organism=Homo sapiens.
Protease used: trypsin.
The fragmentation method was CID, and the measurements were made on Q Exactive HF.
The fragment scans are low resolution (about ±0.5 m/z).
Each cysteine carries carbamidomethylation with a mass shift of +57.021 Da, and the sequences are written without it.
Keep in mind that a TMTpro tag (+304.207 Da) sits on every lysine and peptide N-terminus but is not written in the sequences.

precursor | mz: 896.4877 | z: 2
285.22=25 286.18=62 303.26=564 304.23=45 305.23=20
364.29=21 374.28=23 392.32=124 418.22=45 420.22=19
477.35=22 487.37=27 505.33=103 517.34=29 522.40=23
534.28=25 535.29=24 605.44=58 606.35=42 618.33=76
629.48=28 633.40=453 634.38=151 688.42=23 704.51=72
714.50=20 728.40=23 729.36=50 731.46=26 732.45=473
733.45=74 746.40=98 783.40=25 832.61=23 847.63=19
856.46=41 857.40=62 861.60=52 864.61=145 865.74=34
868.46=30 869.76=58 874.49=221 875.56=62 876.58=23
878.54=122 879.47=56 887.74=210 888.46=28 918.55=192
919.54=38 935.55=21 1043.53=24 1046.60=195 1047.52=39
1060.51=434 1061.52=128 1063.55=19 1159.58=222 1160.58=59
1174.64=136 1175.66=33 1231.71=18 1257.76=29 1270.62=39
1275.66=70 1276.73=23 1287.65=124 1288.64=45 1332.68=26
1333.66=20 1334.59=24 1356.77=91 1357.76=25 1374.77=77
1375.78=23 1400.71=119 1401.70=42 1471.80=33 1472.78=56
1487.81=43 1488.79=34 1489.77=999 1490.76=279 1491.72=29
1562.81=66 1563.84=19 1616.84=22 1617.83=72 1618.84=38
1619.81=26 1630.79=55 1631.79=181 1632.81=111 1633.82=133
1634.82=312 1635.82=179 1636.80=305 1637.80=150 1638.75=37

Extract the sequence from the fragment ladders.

Precursor record: m/z 896.4877 | charge 2+ | neutral mass 1790.961 Da.

Series: y; read from: C-terminus; start: water plus a proton (19.018):
y2 303.26: +284.24 = a gap that could be F + H, or H + M(+15.99), or Q + R
y3 418.22: +114.96 = D
y4 517.34: +99.12 = V
y5 618.33: +100.99 = T
y6 746.40: +128.07 = Q
y7 874.49: +128.09 = Q
y8 1060.51: +186.02 = W
y9 1159.58: +99.07 = V
y10 1287.65: +128.07 = Q
y11 1400.71: +113.06 = L/I
Gap from the last y ion to MH+: 391.26 = S with the terminal +304.21

b series, reading in from the N-terminus, initial value a proton (1.007):
b1 392.32: +391.31 = S with the terminal +304.21
b2 505.33: +113.01 = L/I
b3 633.40: +128.07 = Q
b4 732.45: +99.05 = V
b5 918.55: +186.10 = W
b6 1046.60: +128.05 = Q
b7 1174.64: +128.04 = Q
b8 1275.66: +101.02 = T
b9 1374.77: +99.11 = V
b10 1489.77: +115.00 = D
b11 1617.83: +128.06 = Q
MH+ less water exceeds the last b ion by 156.13, corresponding to R

It matches SLQVWQQTVDQR, which is 1790.960 Da by calculation. The masses do not tell L from I, so that choice is not read from the ladders.

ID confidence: 99%
Ion assignments: 1489.77 = b10, 303.26 = y2, 732.45 = b4, 633.40 = b3, 1060.51 = y8, 1490.76 = b10 M+1, 1159.58 = y9, 874.49 = y7, 887.74 = parent-H2O++, 1046.60 = b6, 918.55 = b5, 634.38 = b3 M+1, 1174.64 = b7, 1061.52 = y8 M+1, 1287.65 = y10, 392.32 = b1, 1400.71 = y11, 505.33 = b2, 746.40 = y6, 1356.77 = b9-H2O, 1374.77 = b9, 618.33 = y5, 733.45 = b4 M+1, 1617.83 = b11, 704.51 = a4, 1275.66 = b8, 857.40 = y7-NH3, 286.18 = y2-NH3, 875.56 = y7 M+1, 1160.58 = y9 M+1, 605.44 = a3, 1472.78 = b10-NH3, 729.36 = y6-NH3, 1288.64 = y10 M+1, 418.22 = y3, 1401.70 = y11 M+1, 856.46 = y7-H2O, 1270.62 = y10-NH3, 1047.52 = b6 M+1, 919.54 = b5 M+1, 1618.84 = b11 M+1, 1471.80 = b10-H2O, 1175.66 = b7 M+1, 517.34 = y4, 1257.76 = b8-H2O, 487.37 = b2-H2O, 285.22 = y2-H2O, 1043.53 = y8-NH3, 728.40 = y6-H2O, 1375.78 = b9 M+1, 1276.73 = b8 M+1, 477.35 = a2, 364.29 = a1, 714.50 = b4-H2O